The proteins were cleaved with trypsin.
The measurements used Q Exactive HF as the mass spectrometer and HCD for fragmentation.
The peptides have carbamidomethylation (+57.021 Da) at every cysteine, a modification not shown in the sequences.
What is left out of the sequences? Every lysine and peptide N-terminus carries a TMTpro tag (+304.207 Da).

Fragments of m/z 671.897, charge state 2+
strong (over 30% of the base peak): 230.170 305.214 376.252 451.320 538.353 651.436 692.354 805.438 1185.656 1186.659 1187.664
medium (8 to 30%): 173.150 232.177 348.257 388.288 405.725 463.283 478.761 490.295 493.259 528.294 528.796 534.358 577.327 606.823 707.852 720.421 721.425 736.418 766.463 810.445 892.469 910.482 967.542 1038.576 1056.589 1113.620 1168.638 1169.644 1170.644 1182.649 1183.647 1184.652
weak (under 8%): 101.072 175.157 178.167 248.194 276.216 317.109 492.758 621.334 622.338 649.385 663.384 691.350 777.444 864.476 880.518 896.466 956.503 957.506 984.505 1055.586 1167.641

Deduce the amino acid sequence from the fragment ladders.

The precursor ion at m/z 671.897 carries charge 2+, so its neutral mass is 1341.779 Da.

y-ion series, C-terminus onward, starting at 19.018 (water plus a proton):
y1 451.320: +432.302 = K(+304.21)
y2 538.353: +87.033 = S
y3 651.436: +113.083 = L/I
y4 766.463: +115.027 = D
y6 967.542: +201.079 = a gap, perhaps N + S
Taking the last y ion from MH+ leaves 375.24 = A with the terminal +304.21

b ions, from the N-terminus, starting at a proton (1.007):
b1 376.252: +375.245 = A with the terminal +304.21
b2 463.283: +87.031 = S
b3 577.327: +114.044 = N
b4 692.354: +115.027 = D
b5 805.438: +113.084 = L/I
b6 892.469: +87.031 = S
The last b ion falls 432.31 short of MH+ minus water, which corresponds to K(+304.21)

The matching peptide is ASNDLSK; 1341.775 Da is its calculated mass. Note that the steps do not separate L from I.

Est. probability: 0.99
Ions assigned:
m/z 305.214: cleaved tag
m/z 317.109: internal-SND
m/z 348.257: a1+
m/z 376.252: b1+
m/z 451.320: y1+
m/z 463.283: b2+
m/z 538.353: y2+
m/z 577.327: b3+
m/z 651.436: y3+
m/z 663.384: precursor-NH3++
m/z 692.354: b4+
m/z 766.463: y4+
m/z 777.444: a5+
m/z 805.438: b5+
m/z 864.476: a6+
m/z 892.469: b6+
m/z 967.542: y6+